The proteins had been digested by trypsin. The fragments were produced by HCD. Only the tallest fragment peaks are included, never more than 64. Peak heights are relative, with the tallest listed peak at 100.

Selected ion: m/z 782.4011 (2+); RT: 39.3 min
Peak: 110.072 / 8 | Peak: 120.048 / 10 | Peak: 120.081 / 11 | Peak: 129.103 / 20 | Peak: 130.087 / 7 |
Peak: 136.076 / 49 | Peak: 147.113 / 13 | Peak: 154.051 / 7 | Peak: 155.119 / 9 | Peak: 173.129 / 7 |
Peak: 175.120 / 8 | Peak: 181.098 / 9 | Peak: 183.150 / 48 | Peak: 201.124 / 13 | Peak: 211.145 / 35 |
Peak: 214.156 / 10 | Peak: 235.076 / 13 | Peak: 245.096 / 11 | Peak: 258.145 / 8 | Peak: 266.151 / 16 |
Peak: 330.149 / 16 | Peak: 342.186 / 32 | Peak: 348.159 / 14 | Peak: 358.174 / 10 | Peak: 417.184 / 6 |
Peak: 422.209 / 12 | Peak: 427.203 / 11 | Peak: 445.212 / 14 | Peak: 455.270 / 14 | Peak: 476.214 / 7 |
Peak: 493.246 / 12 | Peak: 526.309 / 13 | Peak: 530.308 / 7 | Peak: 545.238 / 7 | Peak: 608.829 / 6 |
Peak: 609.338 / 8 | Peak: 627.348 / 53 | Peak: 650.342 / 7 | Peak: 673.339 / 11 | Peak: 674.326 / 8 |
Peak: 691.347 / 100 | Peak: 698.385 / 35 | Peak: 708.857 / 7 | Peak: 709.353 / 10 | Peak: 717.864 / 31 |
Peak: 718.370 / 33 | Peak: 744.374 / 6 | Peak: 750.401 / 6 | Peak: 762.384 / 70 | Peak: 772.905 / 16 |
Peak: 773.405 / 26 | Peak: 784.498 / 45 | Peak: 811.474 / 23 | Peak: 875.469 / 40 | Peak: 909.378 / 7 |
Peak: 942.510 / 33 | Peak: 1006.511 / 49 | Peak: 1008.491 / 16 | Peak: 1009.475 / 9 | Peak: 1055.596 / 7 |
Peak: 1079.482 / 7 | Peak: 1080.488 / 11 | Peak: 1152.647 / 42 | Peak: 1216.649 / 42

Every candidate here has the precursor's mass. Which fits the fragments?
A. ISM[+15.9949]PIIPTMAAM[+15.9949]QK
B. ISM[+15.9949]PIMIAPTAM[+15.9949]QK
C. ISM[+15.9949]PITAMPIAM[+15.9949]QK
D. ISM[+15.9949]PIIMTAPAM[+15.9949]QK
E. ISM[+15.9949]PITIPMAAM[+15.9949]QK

Result: B, ISM[+15.9949]PIMIAPTAM[+15.9949]QK. Series b and y, matched ions: 9 for A, 12 for B, 9 for C, 10 for D and 9 for E.

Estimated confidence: secure
What each peak is:
* 691.347 = y6+
* 762.384 = y7+
* 627.348 = y6-CH4SO+
* 1006.511 = y9+
* 1216.649 = y11+
* 1152.647 = y11-CH4SO+
* 875.469 = y8+
* 698.385 = y7-CH4SO+
* 942.510 = y9-CH4SO+
* 342.186 = internal PIM
* 773.405 = prec-H2O++
* 811.474 = y8-CH4SO+
* 129.103 = y1-H2O+
* 330.149 = b3-H2O+
* 348.159 = b3+
* 455.270 = internal PIMI
* 445.212 = b4+
* 201.124 = b2+
* 147.113 = y1+
* 526.309 = internal PIMIA
* 493.246 = y4+
* 422.209 = y3+
* 427.203 = b4-H2O+
* 673.339 = y6-H2O+
* 674.326 = y6-NH3+
* 258.145 = y2-NH3+
* 130.087 = y1-NH3+
* 545.238 = internal PTAM[+15.9949]Q
* 1055.596 = y10-CH4SO+
* 173.129 = a2+
* 417.184 = internal PTAM[+15.9949]
* 750.401 = prec-CH4SO++
* 608.829 = y11++
* 744.374 = y7-H2O+